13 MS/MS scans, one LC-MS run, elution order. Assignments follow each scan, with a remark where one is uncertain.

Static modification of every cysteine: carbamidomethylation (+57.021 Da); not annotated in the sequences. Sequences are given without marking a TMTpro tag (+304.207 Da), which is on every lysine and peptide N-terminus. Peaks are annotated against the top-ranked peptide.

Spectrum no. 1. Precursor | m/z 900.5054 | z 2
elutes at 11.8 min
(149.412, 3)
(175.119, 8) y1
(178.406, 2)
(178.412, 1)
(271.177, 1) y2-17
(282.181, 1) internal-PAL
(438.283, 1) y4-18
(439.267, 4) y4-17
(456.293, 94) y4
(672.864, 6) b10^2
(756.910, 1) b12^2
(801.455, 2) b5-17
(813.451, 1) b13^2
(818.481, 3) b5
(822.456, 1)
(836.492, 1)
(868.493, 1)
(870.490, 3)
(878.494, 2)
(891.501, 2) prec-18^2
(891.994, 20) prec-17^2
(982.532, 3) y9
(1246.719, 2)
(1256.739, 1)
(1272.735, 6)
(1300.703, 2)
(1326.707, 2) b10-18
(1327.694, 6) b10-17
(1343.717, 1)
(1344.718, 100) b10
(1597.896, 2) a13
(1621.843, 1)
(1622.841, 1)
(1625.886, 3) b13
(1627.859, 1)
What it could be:
1. AATNRPNSIDPALR | fairly high
Modified residues: only the fixed ones
Precursor error: -0.7 ppm
Intensity explained: 89%
Backbone bonds with an ion: 4 of 13

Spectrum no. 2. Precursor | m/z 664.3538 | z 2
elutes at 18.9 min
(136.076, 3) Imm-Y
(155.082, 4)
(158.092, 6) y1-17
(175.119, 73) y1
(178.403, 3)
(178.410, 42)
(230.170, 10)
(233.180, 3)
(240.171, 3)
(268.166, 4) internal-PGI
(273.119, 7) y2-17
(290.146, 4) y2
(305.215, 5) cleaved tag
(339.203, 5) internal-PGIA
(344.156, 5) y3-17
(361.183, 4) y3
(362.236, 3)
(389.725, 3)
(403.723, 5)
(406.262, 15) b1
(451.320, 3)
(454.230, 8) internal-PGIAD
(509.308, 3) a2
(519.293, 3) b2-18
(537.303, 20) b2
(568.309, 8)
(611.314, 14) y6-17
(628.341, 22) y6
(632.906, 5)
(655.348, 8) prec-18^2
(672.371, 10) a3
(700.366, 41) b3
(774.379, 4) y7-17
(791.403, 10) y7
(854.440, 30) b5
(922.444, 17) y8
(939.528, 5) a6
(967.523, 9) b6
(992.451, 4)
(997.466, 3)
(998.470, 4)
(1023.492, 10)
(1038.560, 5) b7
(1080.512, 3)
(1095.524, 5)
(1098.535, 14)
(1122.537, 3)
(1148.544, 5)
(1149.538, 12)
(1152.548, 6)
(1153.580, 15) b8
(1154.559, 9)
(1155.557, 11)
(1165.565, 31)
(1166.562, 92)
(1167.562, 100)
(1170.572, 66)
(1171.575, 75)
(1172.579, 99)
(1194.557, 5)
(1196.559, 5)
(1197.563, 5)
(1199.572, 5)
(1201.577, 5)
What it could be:
1. TMYPGIADR | high
Modified residues: only the fixed ones
Precursor error: +0.3 ppm
Intensity explained: 35%
Backbone bonds with an ion: 7 of 8

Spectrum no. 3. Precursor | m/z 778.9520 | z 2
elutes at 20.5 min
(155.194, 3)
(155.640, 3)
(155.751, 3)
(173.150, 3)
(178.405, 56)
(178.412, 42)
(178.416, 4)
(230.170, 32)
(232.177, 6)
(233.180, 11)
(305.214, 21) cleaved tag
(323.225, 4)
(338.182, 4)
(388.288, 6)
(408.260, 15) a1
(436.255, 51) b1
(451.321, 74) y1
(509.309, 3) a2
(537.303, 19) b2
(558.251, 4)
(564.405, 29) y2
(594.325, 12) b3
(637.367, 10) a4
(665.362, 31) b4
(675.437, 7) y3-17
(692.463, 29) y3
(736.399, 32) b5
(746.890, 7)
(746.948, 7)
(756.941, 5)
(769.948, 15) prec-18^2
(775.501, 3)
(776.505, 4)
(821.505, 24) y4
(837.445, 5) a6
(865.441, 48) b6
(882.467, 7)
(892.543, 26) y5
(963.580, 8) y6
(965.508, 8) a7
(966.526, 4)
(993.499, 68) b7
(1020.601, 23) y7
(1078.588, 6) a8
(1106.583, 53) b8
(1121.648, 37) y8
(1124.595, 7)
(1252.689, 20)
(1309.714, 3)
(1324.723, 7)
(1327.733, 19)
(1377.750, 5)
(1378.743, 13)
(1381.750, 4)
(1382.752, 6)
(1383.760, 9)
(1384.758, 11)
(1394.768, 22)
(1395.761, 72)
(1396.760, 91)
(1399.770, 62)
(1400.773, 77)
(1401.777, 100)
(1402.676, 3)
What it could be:
1. MTGAAEQIK | high
Modified residues: only the fixed ones
Precursor error: +0.3 ppm
Intensity explained: 47%
Backbone bonds with an ion: 8 of 8

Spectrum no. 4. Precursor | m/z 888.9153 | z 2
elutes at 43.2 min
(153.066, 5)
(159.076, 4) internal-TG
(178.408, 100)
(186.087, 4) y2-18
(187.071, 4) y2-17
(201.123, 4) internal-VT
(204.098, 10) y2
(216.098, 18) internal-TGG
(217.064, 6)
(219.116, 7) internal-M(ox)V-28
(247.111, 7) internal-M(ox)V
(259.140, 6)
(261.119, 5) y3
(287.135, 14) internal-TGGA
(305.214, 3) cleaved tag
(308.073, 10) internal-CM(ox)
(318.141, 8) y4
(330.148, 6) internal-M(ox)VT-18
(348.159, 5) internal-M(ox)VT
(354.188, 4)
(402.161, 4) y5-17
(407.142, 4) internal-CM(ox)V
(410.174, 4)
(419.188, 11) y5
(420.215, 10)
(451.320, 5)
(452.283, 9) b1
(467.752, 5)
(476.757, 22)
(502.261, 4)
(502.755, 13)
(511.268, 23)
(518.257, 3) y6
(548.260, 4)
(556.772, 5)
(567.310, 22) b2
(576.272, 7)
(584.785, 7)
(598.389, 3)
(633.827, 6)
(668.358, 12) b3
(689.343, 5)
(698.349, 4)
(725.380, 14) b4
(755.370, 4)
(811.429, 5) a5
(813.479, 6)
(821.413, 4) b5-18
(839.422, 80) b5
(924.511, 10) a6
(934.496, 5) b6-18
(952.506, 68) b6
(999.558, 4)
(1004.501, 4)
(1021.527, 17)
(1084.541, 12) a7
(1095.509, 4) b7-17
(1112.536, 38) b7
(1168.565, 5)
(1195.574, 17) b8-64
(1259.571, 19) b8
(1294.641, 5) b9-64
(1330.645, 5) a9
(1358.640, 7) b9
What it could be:
1. FDTGNLCM(ox)VTGGAN | high
Modified residues: oxidation on M8
Precursor error: +1.0 ppm
Intensity explained: 62%
Backbone bonds with an ion: 12 of 13

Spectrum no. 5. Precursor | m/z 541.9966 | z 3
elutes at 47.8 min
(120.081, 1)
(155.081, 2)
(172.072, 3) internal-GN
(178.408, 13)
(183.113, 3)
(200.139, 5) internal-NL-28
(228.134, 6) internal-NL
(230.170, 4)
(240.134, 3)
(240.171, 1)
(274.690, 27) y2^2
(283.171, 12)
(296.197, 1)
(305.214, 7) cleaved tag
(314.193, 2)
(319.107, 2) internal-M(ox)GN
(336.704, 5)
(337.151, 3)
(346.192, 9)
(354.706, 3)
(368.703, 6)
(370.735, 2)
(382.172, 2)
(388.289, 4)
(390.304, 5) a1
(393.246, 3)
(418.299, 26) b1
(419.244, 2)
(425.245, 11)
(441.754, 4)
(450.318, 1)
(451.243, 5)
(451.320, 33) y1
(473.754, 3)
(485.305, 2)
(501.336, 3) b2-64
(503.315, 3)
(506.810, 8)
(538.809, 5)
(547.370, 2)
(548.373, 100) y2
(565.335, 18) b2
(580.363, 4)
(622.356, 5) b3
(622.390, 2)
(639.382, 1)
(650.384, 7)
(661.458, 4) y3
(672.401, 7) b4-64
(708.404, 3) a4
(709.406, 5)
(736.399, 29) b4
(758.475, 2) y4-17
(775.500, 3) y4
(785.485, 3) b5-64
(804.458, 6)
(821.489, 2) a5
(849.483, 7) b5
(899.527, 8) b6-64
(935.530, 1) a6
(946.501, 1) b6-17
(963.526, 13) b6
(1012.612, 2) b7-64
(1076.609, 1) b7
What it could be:
1. IM(ox)GNLNLPK | high
Modified residues: oxidation on M2
Precursor error: +0.3 ppm
Intensity explained: 68%
Backbone bonds with an ion: 8 of 8

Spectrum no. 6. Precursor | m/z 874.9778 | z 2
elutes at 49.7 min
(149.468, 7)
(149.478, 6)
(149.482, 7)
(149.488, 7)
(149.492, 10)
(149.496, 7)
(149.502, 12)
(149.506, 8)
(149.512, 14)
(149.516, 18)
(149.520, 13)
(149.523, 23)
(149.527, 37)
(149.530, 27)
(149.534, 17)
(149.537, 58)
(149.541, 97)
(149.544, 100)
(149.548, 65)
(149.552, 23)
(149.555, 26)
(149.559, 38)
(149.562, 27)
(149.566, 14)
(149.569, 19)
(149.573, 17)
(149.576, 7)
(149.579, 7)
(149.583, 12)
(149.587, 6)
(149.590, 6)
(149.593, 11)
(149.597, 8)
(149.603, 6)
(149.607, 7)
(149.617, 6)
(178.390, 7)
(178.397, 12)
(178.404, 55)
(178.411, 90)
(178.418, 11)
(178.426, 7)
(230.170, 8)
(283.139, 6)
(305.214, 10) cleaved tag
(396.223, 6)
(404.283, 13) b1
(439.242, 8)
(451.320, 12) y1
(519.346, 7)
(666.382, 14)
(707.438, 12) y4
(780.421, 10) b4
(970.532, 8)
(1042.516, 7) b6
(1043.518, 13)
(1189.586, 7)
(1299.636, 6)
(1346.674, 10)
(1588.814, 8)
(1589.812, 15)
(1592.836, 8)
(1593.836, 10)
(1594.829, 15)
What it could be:
1. VNFDFDGAQK | low

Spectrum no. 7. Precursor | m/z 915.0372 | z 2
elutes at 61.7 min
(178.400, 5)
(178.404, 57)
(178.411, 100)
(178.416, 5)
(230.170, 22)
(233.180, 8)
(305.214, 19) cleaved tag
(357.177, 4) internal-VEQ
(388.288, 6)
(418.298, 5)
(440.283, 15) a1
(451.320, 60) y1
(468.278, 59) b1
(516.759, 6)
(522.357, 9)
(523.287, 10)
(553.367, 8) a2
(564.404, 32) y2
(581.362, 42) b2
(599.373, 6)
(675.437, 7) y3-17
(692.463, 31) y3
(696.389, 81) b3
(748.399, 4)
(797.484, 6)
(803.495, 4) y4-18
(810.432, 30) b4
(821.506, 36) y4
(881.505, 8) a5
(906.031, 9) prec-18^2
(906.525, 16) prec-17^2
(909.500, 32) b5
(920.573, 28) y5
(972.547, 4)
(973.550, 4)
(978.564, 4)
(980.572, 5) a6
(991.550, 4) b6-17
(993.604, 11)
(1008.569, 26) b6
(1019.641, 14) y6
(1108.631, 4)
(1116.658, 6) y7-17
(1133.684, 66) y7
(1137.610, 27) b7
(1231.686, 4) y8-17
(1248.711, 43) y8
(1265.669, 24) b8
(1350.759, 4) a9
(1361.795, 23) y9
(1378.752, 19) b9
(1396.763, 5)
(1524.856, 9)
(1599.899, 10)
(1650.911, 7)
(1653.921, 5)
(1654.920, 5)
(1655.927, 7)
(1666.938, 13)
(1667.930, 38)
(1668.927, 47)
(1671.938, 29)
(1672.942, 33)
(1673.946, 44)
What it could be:
1. YLN(deam)NVVEQLK | high
Modified residues: deamidation on N3
Precursor error: +0.4 ppm
Intensity explained: 60%
Backbone bonds with an ion: 9 of 9

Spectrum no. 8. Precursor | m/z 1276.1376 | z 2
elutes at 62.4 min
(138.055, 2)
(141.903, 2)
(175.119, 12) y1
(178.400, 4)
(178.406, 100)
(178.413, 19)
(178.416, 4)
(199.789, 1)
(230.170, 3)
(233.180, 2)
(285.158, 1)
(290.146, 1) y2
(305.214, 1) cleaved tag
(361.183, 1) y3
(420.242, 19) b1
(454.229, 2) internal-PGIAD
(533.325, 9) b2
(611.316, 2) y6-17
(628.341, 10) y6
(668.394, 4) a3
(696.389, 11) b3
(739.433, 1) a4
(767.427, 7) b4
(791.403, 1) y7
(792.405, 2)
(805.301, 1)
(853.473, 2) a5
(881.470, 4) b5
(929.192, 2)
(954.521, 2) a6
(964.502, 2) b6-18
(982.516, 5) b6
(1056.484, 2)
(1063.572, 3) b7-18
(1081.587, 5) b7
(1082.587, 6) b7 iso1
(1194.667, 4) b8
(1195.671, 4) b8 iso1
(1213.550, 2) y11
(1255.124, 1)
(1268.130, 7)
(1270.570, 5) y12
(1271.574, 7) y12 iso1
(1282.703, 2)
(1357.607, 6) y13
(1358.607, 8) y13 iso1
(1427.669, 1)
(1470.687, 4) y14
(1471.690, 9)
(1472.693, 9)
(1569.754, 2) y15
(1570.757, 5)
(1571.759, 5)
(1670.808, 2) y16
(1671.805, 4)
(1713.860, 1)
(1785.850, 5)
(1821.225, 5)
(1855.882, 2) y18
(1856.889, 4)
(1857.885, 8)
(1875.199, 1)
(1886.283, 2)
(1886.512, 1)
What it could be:
1. DLYANTVLSGGTTM(diox)YPGIADR | fairly high
Modified residues: dioxidation on M14
Precursor error: +0.4 ppm
Intensity explained: 42%
Backbone bonds with an ion: 15 of 20

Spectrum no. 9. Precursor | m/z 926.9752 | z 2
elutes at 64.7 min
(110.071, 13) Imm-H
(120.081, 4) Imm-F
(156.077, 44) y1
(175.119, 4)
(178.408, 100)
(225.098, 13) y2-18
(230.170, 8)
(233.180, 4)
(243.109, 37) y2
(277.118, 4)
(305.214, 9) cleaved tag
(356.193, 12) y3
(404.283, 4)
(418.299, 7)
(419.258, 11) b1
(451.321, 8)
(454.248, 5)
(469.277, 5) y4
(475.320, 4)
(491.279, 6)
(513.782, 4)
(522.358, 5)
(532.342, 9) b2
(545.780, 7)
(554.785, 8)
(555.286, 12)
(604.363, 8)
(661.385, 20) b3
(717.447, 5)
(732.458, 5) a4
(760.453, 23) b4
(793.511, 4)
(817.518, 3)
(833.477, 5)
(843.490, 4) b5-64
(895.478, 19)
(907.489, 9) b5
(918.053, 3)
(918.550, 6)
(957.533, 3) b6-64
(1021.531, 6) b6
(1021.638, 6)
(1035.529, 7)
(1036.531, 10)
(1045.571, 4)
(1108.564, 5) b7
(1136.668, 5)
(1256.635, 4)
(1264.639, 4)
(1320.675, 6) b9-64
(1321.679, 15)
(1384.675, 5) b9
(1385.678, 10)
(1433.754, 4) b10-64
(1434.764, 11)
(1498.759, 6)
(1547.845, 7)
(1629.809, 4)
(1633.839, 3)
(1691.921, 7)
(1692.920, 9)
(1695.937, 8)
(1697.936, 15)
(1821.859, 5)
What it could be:
1. NIEVM(ox)NSFELLSH | high
Modified residues: oxidation on M5
Precursor error: -0.2 ppm
Intensity explained: 39%
Backbone bonds with an ion: 11 of 12

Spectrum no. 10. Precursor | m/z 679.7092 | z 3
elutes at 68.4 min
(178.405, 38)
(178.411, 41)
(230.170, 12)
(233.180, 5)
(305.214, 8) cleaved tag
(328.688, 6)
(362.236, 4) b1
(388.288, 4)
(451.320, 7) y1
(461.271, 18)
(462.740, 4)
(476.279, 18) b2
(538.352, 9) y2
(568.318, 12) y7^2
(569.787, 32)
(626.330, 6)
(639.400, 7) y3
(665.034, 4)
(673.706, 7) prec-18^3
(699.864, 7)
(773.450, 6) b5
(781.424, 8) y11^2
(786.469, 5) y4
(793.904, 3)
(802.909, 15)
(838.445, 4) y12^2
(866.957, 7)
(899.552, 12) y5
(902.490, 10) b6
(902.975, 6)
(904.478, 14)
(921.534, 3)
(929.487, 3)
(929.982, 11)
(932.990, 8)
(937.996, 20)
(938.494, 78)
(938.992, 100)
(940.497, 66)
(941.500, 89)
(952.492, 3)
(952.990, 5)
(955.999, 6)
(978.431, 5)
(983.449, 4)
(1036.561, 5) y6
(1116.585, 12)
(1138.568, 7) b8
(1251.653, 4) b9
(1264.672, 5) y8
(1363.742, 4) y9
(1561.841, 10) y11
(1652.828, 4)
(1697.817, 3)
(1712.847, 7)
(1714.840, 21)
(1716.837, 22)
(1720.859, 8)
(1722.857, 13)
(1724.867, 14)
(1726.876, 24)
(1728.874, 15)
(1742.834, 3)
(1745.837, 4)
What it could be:
1. GNPTVEVDLFTSK plus a sodium ion in place of a proton (+21.982 Da), site not determined | fairly high

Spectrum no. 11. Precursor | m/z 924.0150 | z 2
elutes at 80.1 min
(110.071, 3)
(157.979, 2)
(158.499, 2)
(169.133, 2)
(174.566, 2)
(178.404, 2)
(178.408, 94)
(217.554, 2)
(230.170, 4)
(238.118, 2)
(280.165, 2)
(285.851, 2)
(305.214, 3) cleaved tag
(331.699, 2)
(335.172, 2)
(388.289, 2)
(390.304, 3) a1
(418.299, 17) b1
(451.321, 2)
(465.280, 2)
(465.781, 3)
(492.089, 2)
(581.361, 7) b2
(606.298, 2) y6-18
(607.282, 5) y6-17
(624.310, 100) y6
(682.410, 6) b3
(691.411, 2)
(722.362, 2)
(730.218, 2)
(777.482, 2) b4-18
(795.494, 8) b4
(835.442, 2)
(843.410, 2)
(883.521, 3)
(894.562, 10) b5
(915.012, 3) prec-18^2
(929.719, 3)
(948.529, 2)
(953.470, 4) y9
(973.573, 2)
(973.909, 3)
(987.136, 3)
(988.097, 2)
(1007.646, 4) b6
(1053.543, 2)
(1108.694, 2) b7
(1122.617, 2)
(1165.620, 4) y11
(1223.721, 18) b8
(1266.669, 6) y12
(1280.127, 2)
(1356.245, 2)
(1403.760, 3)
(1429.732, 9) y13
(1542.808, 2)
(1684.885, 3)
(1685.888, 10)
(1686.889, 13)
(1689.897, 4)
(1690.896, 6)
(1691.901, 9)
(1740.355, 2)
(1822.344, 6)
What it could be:
1. LYTLVLTDPD(-h2o)APSR | low
2. LYTLVLTDPDAPS(-h2o)R | very low
These differ only in where the modification sits.

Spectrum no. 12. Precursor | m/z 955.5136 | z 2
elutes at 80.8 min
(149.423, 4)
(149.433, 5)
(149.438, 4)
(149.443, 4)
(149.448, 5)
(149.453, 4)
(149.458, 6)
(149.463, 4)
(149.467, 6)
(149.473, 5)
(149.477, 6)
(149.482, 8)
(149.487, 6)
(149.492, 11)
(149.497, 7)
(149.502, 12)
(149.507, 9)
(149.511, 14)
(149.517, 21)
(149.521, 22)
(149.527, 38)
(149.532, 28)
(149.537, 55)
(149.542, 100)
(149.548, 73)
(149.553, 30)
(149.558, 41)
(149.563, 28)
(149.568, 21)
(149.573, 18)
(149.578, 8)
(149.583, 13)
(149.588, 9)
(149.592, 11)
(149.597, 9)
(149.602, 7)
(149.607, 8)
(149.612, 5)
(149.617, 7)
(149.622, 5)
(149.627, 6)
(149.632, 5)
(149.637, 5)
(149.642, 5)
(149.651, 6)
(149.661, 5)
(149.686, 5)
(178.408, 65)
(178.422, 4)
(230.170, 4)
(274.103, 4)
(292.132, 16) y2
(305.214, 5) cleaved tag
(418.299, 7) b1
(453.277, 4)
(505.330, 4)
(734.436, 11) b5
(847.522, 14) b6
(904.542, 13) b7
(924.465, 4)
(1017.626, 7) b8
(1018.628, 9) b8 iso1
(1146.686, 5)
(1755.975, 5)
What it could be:
1. LGSTAIGIQTSEGVCL | medium

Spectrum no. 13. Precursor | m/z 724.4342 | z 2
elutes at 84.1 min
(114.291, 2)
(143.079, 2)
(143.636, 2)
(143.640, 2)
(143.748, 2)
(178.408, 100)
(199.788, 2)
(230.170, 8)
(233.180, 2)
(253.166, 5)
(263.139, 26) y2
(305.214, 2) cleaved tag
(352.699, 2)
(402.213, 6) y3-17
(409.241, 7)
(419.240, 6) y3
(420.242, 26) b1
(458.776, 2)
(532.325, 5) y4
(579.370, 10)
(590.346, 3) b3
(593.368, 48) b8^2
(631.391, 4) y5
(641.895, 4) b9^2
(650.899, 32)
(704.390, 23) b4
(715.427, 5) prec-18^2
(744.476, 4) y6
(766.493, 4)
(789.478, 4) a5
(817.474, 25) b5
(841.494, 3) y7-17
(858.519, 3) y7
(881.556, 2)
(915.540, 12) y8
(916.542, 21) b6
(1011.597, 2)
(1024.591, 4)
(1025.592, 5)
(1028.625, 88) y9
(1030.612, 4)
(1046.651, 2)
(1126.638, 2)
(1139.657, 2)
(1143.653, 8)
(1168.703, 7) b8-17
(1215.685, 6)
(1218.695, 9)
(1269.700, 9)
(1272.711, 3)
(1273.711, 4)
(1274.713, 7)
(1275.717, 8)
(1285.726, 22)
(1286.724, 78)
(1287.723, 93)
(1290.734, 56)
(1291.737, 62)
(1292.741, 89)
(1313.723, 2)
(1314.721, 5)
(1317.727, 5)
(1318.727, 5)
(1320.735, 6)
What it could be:
1. DLGNLVLRPF | high
Modified residues: only the fixed ones
Precursor error: +1.3 ppm
Intensity explained: 32%
Backbone bonds with an ion: 9 of 9

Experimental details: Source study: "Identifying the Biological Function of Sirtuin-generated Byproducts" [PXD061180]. Organism(s): Homo sapiens. Sample details: strain: HCT116; material: cell lysate; extract: soluble fraction after 48-58 °C heat gradient; multiplexed treatments: water control, O-acetyl-ADP-ribose, ADP-ribose, nicotinamide, NAD, AMP (1 mM each). Proteolysis was carried out with trypsin. Instrument = Orbitrap Fusion Lumos; fragmentation = HCD.